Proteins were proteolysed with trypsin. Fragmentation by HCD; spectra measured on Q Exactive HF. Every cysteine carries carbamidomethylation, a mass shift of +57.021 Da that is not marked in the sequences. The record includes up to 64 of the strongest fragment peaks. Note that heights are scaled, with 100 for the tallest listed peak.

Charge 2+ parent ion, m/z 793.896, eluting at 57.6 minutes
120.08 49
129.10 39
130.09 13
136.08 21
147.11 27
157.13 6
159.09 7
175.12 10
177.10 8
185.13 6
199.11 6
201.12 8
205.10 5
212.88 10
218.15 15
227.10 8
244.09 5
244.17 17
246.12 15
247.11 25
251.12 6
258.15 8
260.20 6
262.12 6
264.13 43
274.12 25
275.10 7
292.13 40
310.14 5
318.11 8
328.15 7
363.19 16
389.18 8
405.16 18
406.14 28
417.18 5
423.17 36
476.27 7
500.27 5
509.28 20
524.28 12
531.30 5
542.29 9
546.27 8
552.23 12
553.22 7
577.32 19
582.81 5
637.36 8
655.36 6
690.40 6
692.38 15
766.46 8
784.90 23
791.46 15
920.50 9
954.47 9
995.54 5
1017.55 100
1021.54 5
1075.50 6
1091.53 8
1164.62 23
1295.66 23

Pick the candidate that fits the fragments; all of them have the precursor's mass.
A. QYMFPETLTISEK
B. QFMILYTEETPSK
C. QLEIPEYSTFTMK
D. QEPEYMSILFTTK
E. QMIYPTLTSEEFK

Best fit: A

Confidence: 0.99
Assignments: y9 1017.55 | immonium F 120.08 | a2 264.13 | b2 292.13 | y1-H2O 129.10 | b3 423.17 | b3-NH3 406.14 | y1 147.11 | b2-H2O 274.12 | y10 1164.62 | y11 1295.66 | p-H2O^2+ 784.90 | immonium Y 136.08 | y9^2+ 509.28 | y5 577.32 | b3-H2O 405.16 | y3 363.19 | y7 791.46 | y1-NH3 130.09 | b4-H2O 552.23 | y8 920.50 | y2-H2O 258.15 | int PE 227.10 | int IS 201.12 | int PET 328.15 | y4 476.27 | b2-NH3 275.10 | y6 690.40 | int PE-CO 199.11 | y10^2+ 582.81 | y9-H2O^2+ 500.27 | int PET-H2O 310.14